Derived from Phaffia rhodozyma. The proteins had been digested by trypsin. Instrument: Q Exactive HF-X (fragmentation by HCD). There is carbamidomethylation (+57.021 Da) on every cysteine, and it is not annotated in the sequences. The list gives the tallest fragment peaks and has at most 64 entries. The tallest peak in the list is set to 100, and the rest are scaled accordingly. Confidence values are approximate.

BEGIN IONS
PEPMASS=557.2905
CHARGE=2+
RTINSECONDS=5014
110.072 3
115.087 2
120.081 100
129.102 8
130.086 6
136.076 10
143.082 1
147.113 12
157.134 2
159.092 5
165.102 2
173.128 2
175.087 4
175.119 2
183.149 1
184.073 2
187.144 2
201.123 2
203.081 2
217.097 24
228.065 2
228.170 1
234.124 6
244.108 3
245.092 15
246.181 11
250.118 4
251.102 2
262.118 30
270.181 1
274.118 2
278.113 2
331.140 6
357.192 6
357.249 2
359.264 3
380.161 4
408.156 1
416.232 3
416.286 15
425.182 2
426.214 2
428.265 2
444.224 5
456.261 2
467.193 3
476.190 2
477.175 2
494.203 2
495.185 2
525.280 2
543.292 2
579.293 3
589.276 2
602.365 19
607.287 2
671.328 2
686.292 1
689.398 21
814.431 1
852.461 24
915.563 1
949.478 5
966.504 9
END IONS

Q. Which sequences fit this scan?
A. FNYSWGLVK
Certainty: 99%

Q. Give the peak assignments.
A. {"120.081": "Imm-F", "129.102": "y1-H2O", "130.086": "y1-NH3", "136.076": "Imm-Y", "147.113": "y1", "159.092": "Imm-W", "228.170": "y2-H2O", "234.124": "a2", "244.108": "b2-H2O", "245.092": "b2-NH3", "246.181": "y2", "250.118": "int(NY-CO)", "251.102": "int(YS)", "262.118": "b2", "270.181": "int(GLV)", "274.118": "int(SW)", "278.113": "int(NY)", "331.140": "int(SWG)", "357.192": "int(WGL)", "359.264": "y3", "408.156": "b3-NH3", "416.286": "y4", "425.182": "b3", "444.224": "int(SWGL)", "456.261": "int(WGLV)", "494.203": "b4-H2O", "495.185": "b4-NH3", "602.365": "y5", "689.398": "y6", "852.461": "y7", "949.478": "y8-NH3", "966.504": "y8"}

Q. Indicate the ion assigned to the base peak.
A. m/z 120.081 = Imm-F; the immonium ion of phenylalanine.

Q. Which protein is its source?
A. Mitochondrial fission 1 protein (A0A0F7SKD5), residues 42 to 50.

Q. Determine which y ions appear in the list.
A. y1, y2, y3, y4, y5, y6, y7 and y8.

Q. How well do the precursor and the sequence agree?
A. A theoretical m/z of 557.2900 puts the error at +0.9 ppm.